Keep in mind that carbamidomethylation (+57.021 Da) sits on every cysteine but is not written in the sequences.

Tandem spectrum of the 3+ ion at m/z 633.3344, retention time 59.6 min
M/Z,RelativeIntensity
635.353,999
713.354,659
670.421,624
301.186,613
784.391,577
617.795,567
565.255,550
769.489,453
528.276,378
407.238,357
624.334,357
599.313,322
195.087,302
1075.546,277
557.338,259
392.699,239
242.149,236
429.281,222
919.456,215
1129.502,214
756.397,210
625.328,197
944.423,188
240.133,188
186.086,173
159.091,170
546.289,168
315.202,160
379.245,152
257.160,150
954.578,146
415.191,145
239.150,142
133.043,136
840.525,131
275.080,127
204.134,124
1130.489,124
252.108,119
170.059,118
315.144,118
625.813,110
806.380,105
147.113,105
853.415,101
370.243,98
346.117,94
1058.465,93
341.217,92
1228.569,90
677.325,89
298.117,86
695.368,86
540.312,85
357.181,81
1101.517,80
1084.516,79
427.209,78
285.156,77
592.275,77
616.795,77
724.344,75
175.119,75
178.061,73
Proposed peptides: {"REEIANACNAVIQKPGK": "99%"}
Modified residues: only the fixed ones
Formula: C79H136N26O26S
Cleavages seen: 14 of 16
From protein: Homeobox-containing protein 1 (HMBOX1, Q6NT76)
Species: Homo sapiens
What each peak is: 147.113: y1 +K, 204.134: y2 +G, 301.186: y3 +P, 429.281: y4 +K, 557.338: y5 +Q, 670.421: y6 +I, 769.489: y7 +V, 840.525: y8 +A, 954.578: y9 +N, 415.191: b3 +REE, 528.276: b4 +I, 599.313: b5 +A, 713.354: b6 +N, 357.181: b6^2, 784.391: b7 +A, 392.699: b7^2, 944.423: b8 +C, 1058.465: b9 +N, 1129.502: b10 +A, 565.255: b10^2, 1228.569: b11 +V, 540.312: y5-17, 756.397: a7, 186.086: internal-AN, 242.149: internal-IQ, 257.160: internal-QK, 275.080: internal-CN, 285.156: internal-NAV, 341.217: internal-VIQ, 346.117: internal-NAC, 370.243: internal-IQK, 133.043: C(cam) immonium

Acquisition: Taxon: Homo sapiens. Sample details: strain: K562; treatment: none (nuclear proteome); extract: nuclear extract, FASP digest; method: label-free, SAX fractionation; fraction: SAX pH 11. Cleaved with trypsin. Method used for fragmentation: HCD.